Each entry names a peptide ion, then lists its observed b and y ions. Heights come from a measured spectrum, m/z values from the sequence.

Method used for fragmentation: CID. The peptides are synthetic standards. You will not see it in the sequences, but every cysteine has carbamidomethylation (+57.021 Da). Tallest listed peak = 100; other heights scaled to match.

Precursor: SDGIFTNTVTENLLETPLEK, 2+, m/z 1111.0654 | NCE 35
mz:373.17 int:2 <b4>
mz:389.24 int:2 <y3>
mz:486.29 int:53 <y4>
mz:520.24 int:4 <b5>
mz:587.34 int:47 <y5>
mz:593.32 int:1 <y10^2>
mz:621.29 int:4 <b6>
mz:716.38 int:28 <y6>
mz:735.33 int:4 <b7>
mz:800.93 int:6 <y14^2>
mz:829.47 int:29 <y7>
mz:836.38 int:5 <b8>
mz:851.45 int:3 <y15^2>
mz:924.98 int:5 <y16^2>
mz:935.45 int:11 <b9>
mz:942.55 int:11 <y8>
mz:981.53 int:2 <y17^2>
mz:1010.04 int:2 <y18^2>
mz:1036.49 int:6 <b10>
mz:1056.59 int:41 <y9>
mz:1067.55 int:3 <y19^2>
mz:1165.54 int:5 <b11>
mz:1185.64 int:21 <y10>
mz:1279.58 int:3 <b12>
mz:1286.68 int:100 <y11>
mz:1385.75 int:29 <y12>
mz:1392.66 int:12 <b13>
mz:1486.80 int:23 <y13>
mz:1505.75 int:10 <b14>
mz:1600.84 int:22 <y14>
mz:1634.79 int:16 <b15>
mz:1701.89 int:18 <y15>
mz:1735.84 int:13 <b16>
mz:1832.89 int:1 <b17>
mz:1848.96 int:7 <y16>
mz:1945.98 int:2 <b18>

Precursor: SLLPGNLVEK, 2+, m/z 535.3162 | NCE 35
mz:201.12 int:25 <b2>
mz:314.21 int:34 <b3>
mz:378.72 int:14 <y7^2>
mz:411.26 int:1 <b4>
mz:435.26 int:34 <y8^2>
mz:468.28 int:1 <b5>
mz:659.37 int:1 <y6>
mz:756.43 int:100 <y7>
mz:869.51 int:10 <y8>

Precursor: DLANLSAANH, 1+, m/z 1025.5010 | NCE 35
mz:300.16 int:2 <b3>
mz:341.16 int:24 <y3>
mz:412.19 int:32 <y4>
mz:414.20 int:11 <b4>
mz:499.23 int:48 <y5>
mz:527.28 int:27 <b5>
mz:612.31 int:41 <y6>
mz:614.31 int:14 <b6>
mz:685.35 int:32 <b7>
mz:726.35 int:49 <y7>
mz:756.39 int:74 <b8>
mz:797.39 int:57 <y8>
mz:870.43 int:76 <b9>
mz:910.47 int:100 <y9>

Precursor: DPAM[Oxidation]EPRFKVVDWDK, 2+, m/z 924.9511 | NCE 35
mz:448.22 int:11 <y3>
mz:563.25 int:3 <y4>
mz:643.83 int:3 <b11^2>
mz:662.31 int:3 <y5>
mz:701.35 int:2 <b12^2>
mz:761.38 int:2 <y6>
mz:783.39 int:3 <y12^2>
mz:794.38 int:22 <b13^2>
mz:818.91 int:10 <y13^2>
mz:851.90 int:22 <b14^2>
mz:867.44 int:100 <y14^2>
mz:1187.59 int:2 <b10>
mz:1286.66 int:6 <b11>
mz:1289.70 int:5 <y10>
mz:1401.68 int:6 <b12>

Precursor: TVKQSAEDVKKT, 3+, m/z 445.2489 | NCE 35
mz:201.12 int:14 <b2>
mz:229.14 int:3 <b4^2>
mz:238.17 int:25 <y4^2>
mz:248.16 int:7 <y2>
mz:272.66 int:2 <b5^2>
mz:295.68 int:16 <y5^2>
mz:308.18 int:3 <b6^2>
mz:329.22 int:2 <b3>
mz:360.20 int:5 <y6^2>
mz:372.70 int:14 <b7^2>
mz:376.26 int:10 <y3>
mz:395.72 int:6 <y7^2>
mz:430.21 int:40 <b8^2>
mz:439.23 int:52 <y8^2>
mz:457.28 int:5 <b4>
mz:475.32 int:13 <y4>
mz:479.75 int:1 <b9^2>
mz:503.26 int:43 <y9^2>
mz:543.79 int:5 <b10^2>
mz:544.31 int:18 <b5>
mz:567.31 int:100 <y10^2>
mz:590.35 int:19 <y5>
mz:607.84 int:40 <b11^2>
mz:615.35 int:8 <b6>
mz:616.85 int:36 <y11^2>
mz:719.39 int:10 <y6>
mz:744.39 int:3 <b7>
mz:790.43 int:1 <y7>
mz:859.42 int:10 <b8>
mz:877.46 int:1 <y8>
mz:958.48 int:3 <b9>
mz:1005.52 int:2 <y9>
mz:1086.58 int:2 <b10>

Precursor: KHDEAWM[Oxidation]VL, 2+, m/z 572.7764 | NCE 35
mz:231.17 int:7 <y2>
mz:266.16 int:2 <b2>
mz:378.21 int:6 <y3>
mz:381.19 int:3 <b3>
mz:457.69 int:40 <b7^2>
mz:507.23 int:100 <b8^2>
mz:508.73 int:6 <y8^2>
mz:510.23 int:5 <b4>
mz:564.29 int:29 <y4>
mz:581.27 int:4 <b5>
mz:635.32 int:2 <y5>
mz:764.36 int:2 <y6>
mz:767.35 int:13 <b6>
mz:879.39 int:2 <y7>
mz:914.38 int:15 <b7>
mz:1013.45 int:3 <b8>
mz:1016.45 int:5 <y8>

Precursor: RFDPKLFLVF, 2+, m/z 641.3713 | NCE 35
mz:265.15 int:4 <y2>
mz:304.18 int:4 <b2>
mz:379.22 int:1 <b6^2>
mz:419.20 int:100 <b3>
mz:452.76 int:4 <b7^2>
mz:509.30 int:19 <b8^2>
mz:516.26 int:3 <b4>
mz:525.31 int:2 <y4>
mz:558.83 int:82 <b9^2>
mz:644.35 int:4 <b5>
mz:757.44 int:9 <b6>
mz:863.54 int:42 <y7>
mz:904.50 int:9 <b7>
mz:1017.59 int:8 <b8>